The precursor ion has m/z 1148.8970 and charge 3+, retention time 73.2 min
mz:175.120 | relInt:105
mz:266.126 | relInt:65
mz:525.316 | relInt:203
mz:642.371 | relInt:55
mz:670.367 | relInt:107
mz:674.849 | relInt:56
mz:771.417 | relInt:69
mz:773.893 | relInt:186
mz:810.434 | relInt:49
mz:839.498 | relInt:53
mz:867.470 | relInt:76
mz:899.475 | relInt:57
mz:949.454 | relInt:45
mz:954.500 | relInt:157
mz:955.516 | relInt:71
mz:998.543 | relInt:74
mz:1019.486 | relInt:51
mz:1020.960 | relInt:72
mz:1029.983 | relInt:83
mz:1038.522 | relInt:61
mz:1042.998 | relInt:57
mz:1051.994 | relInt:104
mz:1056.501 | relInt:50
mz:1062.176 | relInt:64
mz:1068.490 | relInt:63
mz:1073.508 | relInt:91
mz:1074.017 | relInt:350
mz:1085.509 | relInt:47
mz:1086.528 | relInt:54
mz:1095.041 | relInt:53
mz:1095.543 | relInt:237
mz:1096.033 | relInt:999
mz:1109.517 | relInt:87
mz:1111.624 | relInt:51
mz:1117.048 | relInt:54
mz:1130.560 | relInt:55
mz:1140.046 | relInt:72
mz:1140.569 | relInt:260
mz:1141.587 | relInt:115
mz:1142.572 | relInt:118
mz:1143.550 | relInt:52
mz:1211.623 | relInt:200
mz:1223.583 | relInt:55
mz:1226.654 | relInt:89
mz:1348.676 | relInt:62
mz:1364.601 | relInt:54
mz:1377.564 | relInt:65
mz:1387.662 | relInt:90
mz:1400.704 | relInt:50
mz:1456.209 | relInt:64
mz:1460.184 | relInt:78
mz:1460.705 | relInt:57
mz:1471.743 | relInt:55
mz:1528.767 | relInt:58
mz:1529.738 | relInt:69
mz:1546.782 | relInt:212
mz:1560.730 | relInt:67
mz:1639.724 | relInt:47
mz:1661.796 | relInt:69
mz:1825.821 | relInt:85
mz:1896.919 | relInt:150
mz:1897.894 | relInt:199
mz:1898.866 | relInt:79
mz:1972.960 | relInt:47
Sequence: unknown

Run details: The analysed material came from Homo sapiens. Experimental condition: material: anti-Flag immunoprecipitate from whole-cell lysate; extract: Flag affinity pull-down, SDS-PAGE gel bands. Protease for the digest: trypsin. Note that the data were acquired on Q Exactive HF with HCD fragmentation.